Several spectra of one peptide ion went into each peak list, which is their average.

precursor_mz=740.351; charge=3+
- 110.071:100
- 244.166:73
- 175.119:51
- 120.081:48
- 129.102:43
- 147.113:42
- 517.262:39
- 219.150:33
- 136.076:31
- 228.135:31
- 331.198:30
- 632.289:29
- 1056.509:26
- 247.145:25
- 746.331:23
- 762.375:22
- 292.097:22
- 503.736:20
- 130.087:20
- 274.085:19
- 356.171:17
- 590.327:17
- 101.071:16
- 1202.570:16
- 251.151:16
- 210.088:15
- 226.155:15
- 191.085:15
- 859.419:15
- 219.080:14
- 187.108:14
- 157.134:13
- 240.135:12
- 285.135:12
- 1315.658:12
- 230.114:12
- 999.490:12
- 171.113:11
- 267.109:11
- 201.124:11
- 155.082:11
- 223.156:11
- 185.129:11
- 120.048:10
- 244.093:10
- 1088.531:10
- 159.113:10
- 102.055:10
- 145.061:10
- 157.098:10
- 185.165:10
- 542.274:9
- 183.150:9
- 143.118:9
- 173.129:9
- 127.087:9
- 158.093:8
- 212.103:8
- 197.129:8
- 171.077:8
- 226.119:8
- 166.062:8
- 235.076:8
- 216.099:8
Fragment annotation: 147.11 (y1+); 244.17 (y2+); 331.20 (y3+); 517.26 (y5+); 632.29 (y6+); 746.33 (y7+); 859.42 (y8+); 1088.53 (y10+); 1202.57 (y11+); 1315.66 (y12+); 145.06 (b2+); 292.10 (b3+); 129.10 (y1-H2O+); 130.09 (y1-NH3+); 226.16 (y2-H2O+); 157.10 (y3-H2O++); 274.09 (b3-H2O+); 143.12 (int. VA-CO); 159.11 (int. SV-CO); 171.11 (int. VA); 187.11 (int. SV); 191.09 (int. M(ox)A-CO); 212.10 (int. TQ-H2O); 216.10 (int. NT); 219.08 (int. M(ox)A); 223.16 (int. HL-CO); 228.14 (int. LN); 230.11 (int. TQ); 235.08 (int. SM(ox)); 251.15 (int. HL); 285.14 (int. FH); 356.17 (int. AFH); 101.07 (imm. Q); 102.06 (imm. E); 110.07 (imm. H); 120.08 (imm. F)
Sequence: GSM(ox)ASVAFHLNTQLNN(deam)GESPK, very high, 99%
Chemical formula: C93H147N27O34S; Monoisotopic mass: 2218.0324 Da; Intensity explained: 65%; Cleavages seen: 12 of 20; Organism: Escherichia coli

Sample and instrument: The sample was sourced from Escherichia coli. Tandem mass spectra were obtained by HCD.